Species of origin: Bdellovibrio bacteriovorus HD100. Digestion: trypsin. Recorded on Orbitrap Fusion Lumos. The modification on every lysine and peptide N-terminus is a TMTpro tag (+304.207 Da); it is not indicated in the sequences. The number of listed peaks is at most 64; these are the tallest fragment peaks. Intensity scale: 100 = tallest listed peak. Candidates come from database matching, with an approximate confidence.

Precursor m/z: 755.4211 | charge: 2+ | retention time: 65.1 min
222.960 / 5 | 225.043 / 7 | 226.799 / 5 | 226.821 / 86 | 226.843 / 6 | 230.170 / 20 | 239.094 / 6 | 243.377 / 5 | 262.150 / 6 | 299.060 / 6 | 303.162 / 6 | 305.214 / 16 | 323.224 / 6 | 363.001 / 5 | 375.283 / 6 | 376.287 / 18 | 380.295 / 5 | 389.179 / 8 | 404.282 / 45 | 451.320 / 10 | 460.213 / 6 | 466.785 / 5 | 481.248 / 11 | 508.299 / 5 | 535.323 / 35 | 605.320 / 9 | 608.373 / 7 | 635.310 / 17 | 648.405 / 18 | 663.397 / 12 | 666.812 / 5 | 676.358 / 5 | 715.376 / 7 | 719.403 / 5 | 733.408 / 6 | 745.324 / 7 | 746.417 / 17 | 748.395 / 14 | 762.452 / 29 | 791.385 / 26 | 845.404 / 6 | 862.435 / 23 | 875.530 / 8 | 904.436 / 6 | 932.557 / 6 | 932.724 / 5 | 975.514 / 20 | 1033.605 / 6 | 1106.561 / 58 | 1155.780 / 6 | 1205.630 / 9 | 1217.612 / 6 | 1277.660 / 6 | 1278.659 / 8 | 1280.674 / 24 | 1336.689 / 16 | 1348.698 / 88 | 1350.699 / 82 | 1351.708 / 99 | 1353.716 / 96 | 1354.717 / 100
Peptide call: VMINLGTAGSSR
Est. probability: 0.99
Runners-up: nothing close
Modified residues: only the fixed ones | Calculated monoisotopic mass: 1508.8306 Da | Error: -1.9 ppm | Bond coverage: 8 of 11 | Organism: Bdellovibrio bacteriovorus | Observed mass: 1508.828 Da
Marked peaks:
222.960 / 5 (none) | 225.043 / 7 (none) | 226.799 / 5 (none) | 226.821 / 86 (none) | 226.843 / 6 (none) | 230.170 / 20 (none) | 239.094 / 6 (none) | 243.377 / 5 (none) | 262.150 / 6 (y2+) | 299.060 / 6 (none) | 303.162 / 6 (none) | 305.214 / 16 (tag ion) | 323.224 / 6 (none) | 363.001 / 5 (none) | 375.283 / 6 (none) | 376.287 / 18 (a1+) | 380.295 / 5 (none) | 389.179 / 8 (y4-NH3+) | 404.282 / 45 (b1+) | 451.320 / 10 (none) | 460.213 / 6 (y5-NH3+) | 466.785 / 5 (none) | 481.248 / 11 (none) | 508.299 / 5 (none) | 535.323 / 35 (b2+) | 605.320 / 9 (none) | 608.373 / 7 (none) | 635.310 / 17 (y7+) | 648.405 / 18 (b3+) | 663.397 / 12 (none) | 666.812 / 5 (none) | 676.358 / 5 (none) | 715.376 / 7 (none) | 719.403 / 5 (none) | 733.408 / 6 (none) | 745.324 / 7 (none) | 746.417 / 17 (parent-H2O++) | 748.395 / 14 (y8+) | 762.452 / 29 (b4+) | 791.385 / 26 (none) | 845.404 / 6 (y9-NH3+) | 862.435 / 23 (y9+) | 875.530 / 8 (b5+) | 904.436 / 6 (none) | 932.557 / 6 (b6+) | 932.724 / 5 (none) | 975.514 / 20 (y10+) | 1033.605 / 6 (b7+) | 1106.561 / 58 (y11+) | 1155.780 / 6 (none) | 1205.630 / 9 (none) | 1217.612 / 6 (none) | 1277.660 / 6 (none) | 1278.659 / 8 (none) | 1280.674 / 24 (none) | 1336.689 / 16 (none) | 1348.698 / 88 (none) | 1350.699 / 82 (none) | 1351.708 / 99 (none) | 1353.716 / 96 (none) | 1354.717 / 100 (none)
Further peaks fit a co-eluting peptide: NDAADLGAAGGM(ox)GGM(ox)GGMGGMM [z=3] - b3+ 605.320, b4+ 676.358, b5+ 791.385, b11+ 1217.612